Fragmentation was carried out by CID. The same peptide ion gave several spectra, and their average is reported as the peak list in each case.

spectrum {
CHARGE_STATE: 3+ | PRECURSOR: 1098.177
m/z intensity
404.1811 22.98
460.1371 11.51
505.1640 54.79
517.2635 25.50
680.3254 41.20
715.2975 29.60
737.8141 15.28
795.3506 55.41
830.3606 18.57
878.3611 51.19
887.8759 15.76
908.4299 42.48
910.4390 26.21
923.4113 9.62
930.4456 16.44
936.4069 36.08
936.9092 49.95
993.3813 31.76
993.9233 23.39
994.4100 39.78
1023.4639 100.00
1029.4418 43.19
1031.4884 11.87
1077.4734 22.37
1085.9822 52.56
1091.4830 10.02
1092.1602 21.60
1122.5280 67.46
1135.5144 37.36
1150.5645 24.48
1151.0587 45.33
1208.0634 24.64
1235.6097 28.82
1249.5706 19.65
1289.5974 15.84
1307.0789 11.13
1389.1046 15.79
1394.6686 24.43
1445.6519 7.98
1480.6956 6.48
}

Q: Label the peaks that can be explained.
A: 404.1811 -> y3, 517.2635 -> y4, 680.3254 -> y5, 795.3506 -> y6, 908.4299 -> y7, 1023.4639 -> y8, 1122.5280 -> y9, 1235.6097 -> y10, 1150.5645 -> y20^2, 1208.0634 -> y21^2, 1289.5974 -> y22^2, 1394.6686 -> y24^2, 505.1640 -> b5, 715.2975 -> b7, 878.3611 -> b8, 993.3813 -> b9, 737.8141 -> b13^2, 936.4069 -> b17^2, 993.9233 -> b18^2, 1029.4418 -> b19^2, 1085.9822 -> b20^2, 1135.5144 -> b21^2, 1249.5706 -> b23^2, 1307.0789 -> b24^2, 1077.4734 -> b20-NH3^2, 1092.1602 -> parent-H2O^3, 936.9092 -> b17^2 iso1, 994.4100 -> b18^2 iso1, 1151.0587 -> y20^2 iso1

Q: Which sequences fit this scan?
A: DSMGNPLYDPNRNPSNVDALVDLDYLNDR, 0.99

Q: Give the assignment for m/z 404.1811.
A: m/z 404.1811 is y3: the last 3 residues (NDR), charge 1+.

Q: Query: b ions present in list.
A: b5, b7, b8, b9, b13, b17, b18, b19, b20, b21, b23 and b24.

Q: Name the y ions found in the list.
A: y3, y4, y5, y6, y7, y8, y9, y10, y20, y21, y22 and y24.